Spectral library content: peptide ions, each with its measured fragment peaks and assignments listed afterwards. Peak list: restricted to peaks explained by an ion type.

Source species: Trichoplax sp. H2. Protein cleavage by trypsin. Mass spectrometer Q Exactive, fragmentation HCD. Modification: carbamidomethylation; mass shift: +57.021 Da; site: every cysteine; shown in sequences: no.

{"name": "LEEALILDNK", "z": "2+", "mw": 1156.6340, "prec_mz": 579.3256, "peakList": [[84.0449, 5, "imm. E-H2O"], [84.0811, 7, "imm. K-NH3"], [86.0968, 100, "imm. L/I"], [102.0552, 9, "imm. E"], [129.1022, 14, "y1-H2O"], [130.0862, 2, "y1-NH3"], [147.1129, 7, "y1"], [185.1284, 3, "int. AL"], [199.1801, 11, "int. LI-CO"], [201.0863, 1, "int. EA"], [201.1232, 2, "int. LD-CO"], [215.1387, 50, "a2"], [225.1236, 1, "b2-H2O"], [227.1755, 6, "int. LI"], [229.1184, 2, "int. LD"], [243.1332, 31, "b2"], [244.1305, 4, "y2-NH3"], [261.1551, 11, "y2"], [298.2125, 1, "int. ALI"], [312.1182, 1, "int. EEA-H2O"], [314.1699, 5, "int. EAL"], [330.1299, 2, "int. EEA"], [372.1756, 6, "b3"], [376.1793, 7, "y3"], [425.2044, 1, "b4-H2O"], [443.2118, 2, "b4"], [472.2369, 1, "y4-NH3"], [489.2663, 12, "y4"], [602.3467, 7, "y5"], [715.4394, 8, "y6"], [786.4691, 6, "y7"], [915.5032, 12, "y8"]]}
P(correct): 99%

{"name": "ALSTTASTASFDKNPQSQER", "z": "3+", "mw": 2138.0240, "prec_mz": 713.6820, "peakList": [[157.1332, 100, "a2"], [175.1189, 6, "y1"], [185.1281, 27, "b2"], [272.1598, 7, "b3"], [429.7066, 5, "y7^2+"], [744.3634, 40, "y6"], [797.8771, 7, "y14^2+"], [833.3890, 22, "y15^2+"], [883.9185, 26, "y16^2+"], [968.9523, 6, "y18-H2O^2+"], [969.4406, 6, "y18-NH3^2+"], [977.9621, 48, "y18^2+"], [986.5028, 5, "y8"], [1248.6075, 6, "y10"]]}
P(correct): 99%

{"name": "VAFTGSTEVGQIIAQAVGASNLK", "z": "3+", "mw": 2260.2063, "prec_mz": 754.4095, "peakList": [[157.0966, 3, "int. VG"], [157.1339, 3, "int. IA-CO"], [171.1120, 16, "b2"], [185.1277, 6, "int. IA"], [186.0861, 20, "int. GQ"], [199.1797, 15, "int. II-CO"], [200.1022, 27, "int. AQ"], [201.1232, 5, "int. EV-CO"], [227.1747, 6, "int. II"], [228.1331, 4, "int. NL"], [229.1183, 5, "int. EV"], [249.1225, 11, "int. FT"], [260.1960, 14, "y2"], [271.1388, 13, "int. AQA"], [285.1564, 5, "int. VGQ"], [299.1711, 15, "int. GQI"], [313.1860, 11, "int. IAQ"], [318.1803, 5, "b3"], [357.2135, 5, "y3-NH3"], [370.2078, 3, "int. AQAV"], [374.2391, 18, "y3"], [419.2262, 14, "b4"], [435.2460, 5, "y9-H2O^2+"], [461.2709, 33, "y4"], [532.3069, 22, "y5"], [563.2843, 4, "b6"], [572.2966, 3, "y6-NH3"], [589.3284, 100, "y6"], [688.3954, 82, "y7"], [759.4326, 62, "y8"], [775.3632, 12, "b8-H2O"], [793.3702, 20, "b8"], [870.4706, 13, "y9-NH3"], [874.4321, 10, "b9-H2O"], [887.4911, 24, "y9"], [892.4448, 19, "b9"], [949.4672, 4, "b10"], [958.5267, 58, "y10"], [1059.5061, 12, "b11-H2O"], [1071.6136, 33, "y11"], [1077.5154, 43, "b11"], [1172.5861, 14, "b12-H2O"], [1184.7067, 5, "y12"], [1190.5989, 27, "b12"]]}
P(correct): 99%